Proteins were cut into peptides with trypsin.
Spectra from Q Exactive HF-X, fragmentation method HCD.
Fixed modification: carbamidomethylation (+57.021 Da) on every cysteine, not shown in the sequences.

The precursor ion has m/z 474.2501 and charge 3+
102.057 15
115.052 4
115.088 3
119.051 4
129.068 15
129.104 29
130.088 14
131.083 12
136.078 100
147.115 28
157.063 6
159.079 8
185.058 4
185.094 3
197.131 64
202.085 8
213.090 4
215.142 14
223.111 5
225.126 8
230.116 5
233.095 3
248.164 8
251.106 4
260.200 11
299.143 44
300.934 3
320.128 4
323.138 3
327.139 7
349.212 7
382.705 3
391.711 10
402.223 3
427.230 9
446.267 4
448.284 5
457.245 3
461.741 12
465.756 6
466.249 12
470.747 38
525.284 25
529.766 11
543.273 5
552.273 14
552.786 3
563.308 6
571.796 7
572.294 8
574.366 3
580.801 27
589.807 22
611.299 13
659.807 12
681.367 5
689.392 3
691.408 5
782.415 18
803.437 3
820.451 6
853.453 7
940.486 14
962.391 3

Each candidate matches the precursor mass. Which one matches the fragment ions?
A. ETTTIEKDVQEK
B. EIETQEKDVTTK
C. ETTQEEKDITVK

EIETQEKDVTTK, listed as B. Number of matched b and y ions: 1 for A, 9 for B and 1 for C.

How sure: 0.99
Ions assigned:
  102.057 a1
  129.104 y1-H2O
  130.088 y1-NH3
  147.115 y1
  215.142 a2
  225.126 b2-H2O
  248.164 y2
  349.212 y3
  448.284 y4
  465.756 y8-H2O 2+
  466.249 y8-NH3 2+
  525.284 y9 2+
  563.308 y5
  580.801 y10-H2O 2+
  589.807 y10 2+
  691.408 y6
  820.451 y7